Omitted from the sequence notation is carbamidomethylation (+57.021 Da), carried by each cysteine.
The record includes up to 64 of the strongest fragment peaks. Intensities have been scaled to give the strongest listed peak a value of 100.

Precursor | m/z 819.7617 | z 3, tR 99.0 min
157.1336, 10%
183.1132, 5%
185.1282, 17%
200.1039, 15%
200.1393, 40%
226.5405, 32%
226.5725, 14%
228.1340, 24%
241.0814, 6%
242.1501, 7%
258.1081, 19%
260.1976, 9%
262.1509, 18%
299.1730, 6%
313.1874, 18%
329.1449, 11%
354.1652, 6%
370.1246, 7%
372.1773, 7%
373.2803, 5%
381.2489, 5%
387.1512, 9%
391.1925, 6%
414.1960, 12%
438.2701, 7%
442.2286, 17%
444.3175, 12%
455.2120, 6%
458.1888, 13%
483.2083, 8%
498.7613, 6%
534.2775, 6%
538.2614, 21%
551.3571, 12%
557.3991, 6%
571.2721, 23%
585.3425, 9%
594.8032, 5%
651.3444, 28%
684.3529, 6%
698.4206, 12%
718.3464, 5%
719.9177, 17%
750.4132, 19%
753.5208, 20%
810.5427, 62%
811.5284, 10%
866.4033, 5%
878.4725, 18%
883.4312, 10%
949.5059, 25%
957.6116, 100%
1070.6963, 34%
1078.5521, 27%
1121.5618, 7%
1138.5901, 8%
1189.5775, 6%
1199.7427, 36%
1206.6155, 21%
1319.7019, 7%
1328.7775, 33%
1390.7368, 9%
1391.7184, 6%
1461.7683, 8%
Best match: NIADINNQLAALQEAQVIFESR
How sure: 0.99
Modifications: none
Chemical formula: C106H173N31O36
Intensity explained: 38%
Bond coverage: 16 of 21
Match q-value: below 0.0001
Annotated peaks:
157.1336, 10% (unassigned)
183.1132, 5% (unassigned)
185.1282, 17% (unassigned)
200.1039, 15% (unassigned)
200.1393, 40% (a2)
226.5405, 32% (unassigned)
226.5725, 14% (unassigned)
228.1340, 24% (b2)
241.0814, 6% (unassigned)
242.1501, 7% (unassigned)
258.1081, 19% (unassigned)
260.1976, 9% (unassigned)
262.1509, 18% (y2)
299.1730, 6% (b3)
313.1874, 18% (internal QLA)
329.1449, 11% (internal QEA)
354.1652, 6% (unassigned)
370.1246, 7% (unassigned)
372.1773, 7% (unassigned)
373.2803, 5% (unassigned)
381.2489, 5% (unassigned)
387.1512, 9% (unassigned)
391.1925, 6% (y3)
414.1960, 12% (b4)
438.2701, 7% (unassigned)
442.2286, 17% (internal ALQE)
444.3175, 12% (unassigned)
455.2120, 6% (unassigned)
458.1888, 13% (unassigned)
483.2083, 8% (unassigned)
498.7613, 6% (unassigned)
534.2775, 6% (unassigned)
538.2614, 21% (y4)
551.3571, 12% (unassigned)
557.3991, 6% (unassigned)
571.2721, 23% (unassigned)
585.3425, 9% (unassigned)
594.8032, 5% (y10-H2O²⁺)
651.3444, 28% (y5)
684.3529, 6% (unassigned)
698.4206, 12% (unassigned)
718.3464, 5% (unassigned)
719.9177, 17% (unassigned)
750.4132, 19% (y6)
753.5208, 20% (unassigned)
810.5427, 62% (unassigned)
811.5284, 10% (unassigned)
866.4033, 5% (b8-NH3)
878.4725, 18% (y7)
883.4312, 10% (b8)
949.5059, 25% (y8)
957.6116, 100% (unassigned)
1070.6963, 34% (unassigned)
1078.5521, 27% (y9)
1121.5618, 7% (b11-NH3)
1138.5901, 8% (b11)
1189.5775, 6% (y10-NH3)
1199.7427, 36% (unassigned)
1206.6155, 21% (y10)
1319.7019, 7% (y11)
1328.7775, 33% (unassigned)
1390.7368, 9% (y12)
1391.7184, 6% (unassigned)
1461.7683, 8% (y13)

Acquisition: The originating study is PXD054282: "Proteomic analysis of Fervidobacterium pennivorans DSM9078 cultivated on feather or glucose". Origin (species): Fervidobacterium pennivorans DSM 9078. Sample conditions: strain: DSM 9078; genome: CP003260. Digestion of the proteins employed trypsin. MS/MS acquired on Orbitrap Exploris 480.